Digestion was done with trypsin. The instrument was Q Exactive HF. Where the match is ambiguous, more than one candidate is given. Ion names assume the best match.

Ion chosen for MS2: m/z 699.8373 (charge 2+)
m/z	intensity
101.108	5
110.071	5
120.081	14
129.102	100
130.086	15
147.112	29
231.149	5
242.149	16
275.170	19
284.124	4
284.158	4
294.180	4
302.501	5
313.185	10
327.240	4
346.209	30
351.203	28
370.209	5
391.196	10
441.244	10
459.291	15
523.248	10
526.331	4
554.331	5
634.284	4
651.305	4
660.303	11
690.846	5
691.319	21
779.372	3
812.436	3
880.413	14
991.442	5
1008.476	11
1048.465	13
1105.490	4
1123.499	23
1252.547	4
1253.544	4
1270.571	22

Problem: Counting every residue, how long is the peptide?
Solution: 12 amino acid residues.

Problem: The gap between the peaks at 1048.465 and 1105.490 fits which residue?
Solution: Delta = 57.025; match: glycine (G) (residue mass 57.021).

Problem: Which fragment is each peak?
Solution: a1 = 101.108; imm(F) = 120.081; y1-H2O = 129.102; y1-NH3 = 130.086; y1 = 147.112; y2 = 294.180; y3 = 351.203; b3 = 391.196; y5 = 523.248; y6-NH3 = 634.284; y6 = 651.305; precursor-NH3 2+ = 691.319; y7 = 779.372; y8 = 880.413; y9-NH3 = 991.442; y9 = 1008.476; b9 = 1048.465; b10 = 1105.490; y10 = 1123.499; b11 = 1252.547; y11-NH3 = 1253.544; y11 = 1270.571

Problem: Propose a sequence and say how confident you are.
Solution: KFDQTQQGDGFK [99%]